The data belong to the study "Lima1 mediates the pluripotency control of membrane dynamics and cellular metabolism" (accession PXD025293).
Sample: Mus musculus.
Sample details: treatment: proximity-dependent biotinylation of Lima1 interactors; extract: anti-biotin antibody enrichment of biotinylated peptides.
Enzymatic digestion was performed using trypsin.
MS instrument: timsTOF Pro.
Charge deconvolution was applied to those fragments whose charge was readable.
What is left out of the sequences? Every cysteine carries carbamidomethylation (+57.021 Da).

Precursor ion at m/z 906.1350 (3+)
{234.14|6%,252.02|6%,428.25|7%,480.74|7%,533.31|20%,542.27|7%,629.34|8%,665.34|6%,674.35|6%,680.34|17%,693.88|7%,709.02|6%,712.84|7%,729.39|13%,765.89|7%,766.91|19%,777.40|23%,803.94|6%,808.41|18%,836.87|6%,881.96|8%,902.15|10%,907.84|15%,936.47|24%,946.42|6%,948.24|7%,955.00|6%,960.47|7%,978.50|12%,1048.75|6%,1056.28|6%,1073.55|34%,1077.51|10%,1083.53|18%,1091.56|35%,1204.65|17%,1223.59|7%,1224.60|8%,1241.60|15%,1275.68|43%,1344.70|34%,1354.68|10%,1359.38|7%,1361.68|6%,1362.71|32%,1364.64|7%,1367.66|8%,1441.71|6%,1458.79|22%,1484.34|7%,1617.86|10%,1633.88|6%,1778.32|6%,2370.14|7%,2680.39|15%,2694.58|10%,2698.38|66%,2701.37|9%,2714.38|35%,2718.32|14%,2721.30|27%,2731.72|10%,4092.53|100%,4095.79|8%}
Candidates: {"RFSSWIGGSILASLGTFQQM[Oxidation]WISK": 0.99}
Theoretical neutral mass: 2715.3843 Da
Precursor mass error: -0.4 ppm
Matched intensity: 51%
Protein: Actin-like protein 6A (Actl6a, Q9Z2N8)
Neutral mass: 2715.383 Da
Order not shown by the fragments: R1-I6, G7-I10, S23-K24
Annotated peaks: 234.14: y2 +SK; 533.31: y4 +WI; 680.34: y5 +M[Oxidation]; 808.41: y6 +Q; 936.47: y7 +Q; 1083.53: y8 +F; 542.27: y8++; 1241.60: y10 +GT; 1354.68: y11 +L; 1441.71: y12 +S; 777.40: b6; 1091.56: b10; 1204.65: b11 +L; 1275.68: b12 +A; 1362.71: b13 +S; 766.91: b15++ +LG; 1633.88: b16 +T; 955.00: b18++ +FQ; 2370.14: b21 +QM[Oxidation]W; 1223.59: y10-H2O; 712.84: y12-NH3++; 960.47: b9-H2O; 480.74: b9-H2O++; 1073.55: b10-H2O; 629.34: b12-H2O++; 1344.70: b13-H2O; 1458.79: b14-NH3; 729.39: b14-H2O++; 881.96: b17-H2O++; 1224.60: y10-H2O M+1